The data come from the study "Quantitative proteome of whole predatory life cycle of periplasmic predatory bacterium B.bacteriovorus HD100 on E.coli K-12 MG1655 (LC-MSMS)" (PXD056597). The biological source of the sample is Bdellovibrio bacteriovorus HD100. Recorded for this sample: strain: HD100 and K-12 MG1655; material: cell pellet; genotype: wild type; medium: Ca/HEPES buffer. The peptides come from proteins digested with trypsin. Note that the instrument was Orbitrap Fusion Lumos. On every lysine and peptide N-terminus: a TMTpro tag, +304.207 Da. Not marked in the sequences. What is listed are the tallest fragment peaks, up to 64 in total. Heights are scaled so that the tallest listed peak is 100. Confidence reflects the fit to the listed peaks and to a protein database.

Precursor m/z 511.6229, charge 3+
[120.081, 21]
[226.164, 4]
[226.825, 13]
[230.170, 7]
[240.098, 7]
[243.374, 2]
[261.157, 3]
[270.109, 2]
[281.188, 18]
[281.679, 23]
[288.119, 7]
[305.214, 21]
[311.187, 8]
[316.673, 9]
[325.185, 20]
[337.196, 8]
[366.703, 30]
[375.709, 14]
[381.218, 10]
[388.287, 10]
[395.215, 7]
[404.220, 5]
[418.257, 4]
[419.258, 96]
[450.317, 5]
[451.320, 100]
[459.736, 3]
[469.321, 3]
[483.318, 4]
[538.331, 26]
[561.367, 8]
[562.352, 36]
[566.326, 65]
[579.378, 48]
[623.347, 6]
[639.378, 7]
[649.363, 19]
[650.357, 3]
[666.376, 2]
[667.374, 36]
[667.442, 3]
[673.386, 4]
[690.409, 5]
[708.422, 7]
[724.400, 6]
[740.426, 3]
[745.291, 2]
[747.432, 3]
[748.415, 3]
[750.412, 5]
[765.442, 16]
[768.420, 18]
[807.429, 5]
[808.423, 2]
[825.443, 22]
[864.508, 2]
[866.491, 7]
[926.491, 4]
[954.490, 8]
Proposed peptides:
1) NFTTGEQK, probability 99%
Modified residues: only the fixed ones
Calculated monoisotopic mass: 1531.8492 Da
Precursor error: -1.5 ppm
Share of listed intensity explained: 74%
Bonds covered: 7 of 7
Protein match: Histidine--tRNA ligase (hisS, P60913)
Fragment ions:
451.320	y1
226.164	y1++
579.378	y2
708.422	y3
765.442	y4
866.491	y5
419.258	b1
566.326	b2
667.374	b3
768.420	b4
825.443	b5
954.490	b6
561.367	y2-H2O
562.352	y2-NH3
281.679	y2-NH3++
690.409	y3-H2O
747.432	y4-H2O
748.415	y4-NH3
649.363	b3-H2O
750.412	b4-H2O
807.429	b5-H2O
808.423	b5-NH3
538.331	a2
639.378	a3
740.426	a4
926.491	a6
270.109	internal TGE-H2O
288.119	internal TGE
120.081	imm. F
305.214	intact tag